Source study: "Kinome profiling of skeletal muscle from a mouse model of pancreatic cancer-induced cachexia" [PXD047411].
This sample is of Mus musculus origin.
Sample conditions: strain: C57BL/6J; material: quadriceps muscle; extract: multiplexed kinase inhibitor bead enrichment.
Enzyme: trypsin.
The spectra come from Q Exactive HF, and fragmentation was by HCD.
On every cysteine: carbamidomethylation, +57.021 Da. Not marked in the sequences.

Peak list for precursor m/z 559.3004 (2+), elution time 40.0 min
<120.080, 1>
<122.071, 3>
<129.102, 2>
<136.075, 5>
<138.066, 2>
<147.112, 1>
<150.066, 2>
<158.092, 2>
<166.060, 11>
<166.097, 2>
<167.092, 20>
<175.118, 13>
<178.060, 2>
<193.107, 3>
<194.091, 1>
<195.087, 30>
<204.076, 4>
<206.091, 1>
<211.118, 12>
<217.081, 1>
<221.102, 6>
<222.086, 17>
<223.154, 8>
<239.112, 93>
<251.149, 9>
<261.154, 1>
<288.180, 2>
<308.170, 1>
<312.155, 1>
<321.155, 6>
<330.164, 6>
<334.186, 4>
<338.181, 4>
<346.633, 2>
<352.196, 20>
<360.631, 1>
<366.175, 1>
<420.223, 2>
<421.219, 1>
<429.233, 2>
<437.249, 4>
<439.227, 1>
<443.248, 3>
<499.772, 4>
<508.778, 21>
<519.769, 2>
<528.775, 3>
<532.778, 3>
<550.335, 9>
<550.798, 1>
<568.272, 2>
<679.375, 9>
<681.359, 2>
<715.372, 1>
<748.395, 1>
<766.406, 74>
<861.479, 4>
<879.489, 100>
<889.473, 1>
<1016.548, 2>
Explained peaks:
136.075	imm. Y
158.092	y1-NH3
175.118	y1
211.118	a2
217.081	SE internal
221.102	b2-H2O
223.154	HL-CO internal
239.112	b2
251.149	HL internal
312.155	LSE-H2O internal
321.155	y2-NH3
330.164	LSE internal
334.186	b3-H2O
338.181	y2
352.196	b3
420.223	y3-NH3
421.219	b4-H2O
429.233	SELV internal
437.249	y3
439.227	b4
443.248	LSEL internal
499.772	y8-H2O++
508.778	y8++
550.335	y4
568.272	b5
679.375	y5
681.359	b6
748.395	y6-H2O
766.406	y6
861.479	y7-H2O
879.489	y7
1016.548	y8
Interpretation: THLSELVYR - secure
Mods: none; Chemical formula: C50H80N14O15; Calculated mass: 1116.5928 Da; Mass error: -5.8 ppm; Explained intensity: 78%; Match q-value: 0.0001; Observed mass: 1116.586 Da